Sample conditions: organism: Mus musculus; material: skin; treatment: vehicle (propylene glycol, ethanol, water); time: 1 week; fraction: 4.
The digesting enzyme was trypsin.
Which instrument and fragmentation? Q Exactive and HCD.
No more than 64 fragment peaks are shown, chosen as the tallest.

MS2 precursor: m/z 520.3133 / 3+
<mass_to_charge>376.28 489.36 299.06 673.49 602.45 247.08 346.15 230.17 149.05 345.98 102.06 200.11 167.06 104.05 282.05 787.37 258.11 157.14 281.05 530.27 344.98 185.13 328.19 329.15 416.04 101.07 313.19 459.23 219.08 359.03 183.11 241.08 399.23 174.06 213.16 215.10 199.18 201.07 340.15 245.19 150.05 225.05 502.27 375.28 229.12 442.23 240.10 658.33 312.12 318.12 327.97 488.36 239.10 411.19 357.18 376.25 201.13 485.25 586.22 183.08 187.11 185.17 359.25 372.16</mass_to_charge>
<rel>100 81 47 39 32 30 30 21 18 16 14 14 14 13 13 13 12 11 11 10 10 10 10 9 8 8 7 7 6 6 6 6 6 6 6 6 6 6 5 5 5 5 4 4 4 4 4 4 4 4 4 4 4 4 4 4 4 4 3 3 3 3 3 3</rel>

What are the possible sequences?
* MDVLAQEVALLK[TMT6plex]	99%

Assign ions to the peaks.
376.28 → y1
489.36 → y2
673.49 → y4
602.45 → y3
247.08 → b2
346.15 → b3
230.17 → tag ion
102.06 → immonium E
200.11 → AQ internal
104.05 → immonium M
787.37 → b7
258.11 → QE internal
157.14 → LA-CO internal
530.27 → b5
185.13 → LA internal
328.19 → DVL internal
329.15 → AQE internal
101.07 → immonium Q
313.19 → LAQ internal
459.23 → b4
219.08 → a2
399.23 → DVLA internal
213.16 → VL internal
215.10 → DV internal
245.19 → y2^2
502.27 → a5
229.12 → EV internal
442.23 → LAQE internal
240.10 → QE-H2O internal
658.33 → b6
357.18 → QEV internal
201.13 → EV-CO internal
187.11 → DV-CO internal
185.17 → VL-CO internal
359.25 → y1-NH3

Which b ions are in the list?
b2, b3, b4, b5, b6 and b7.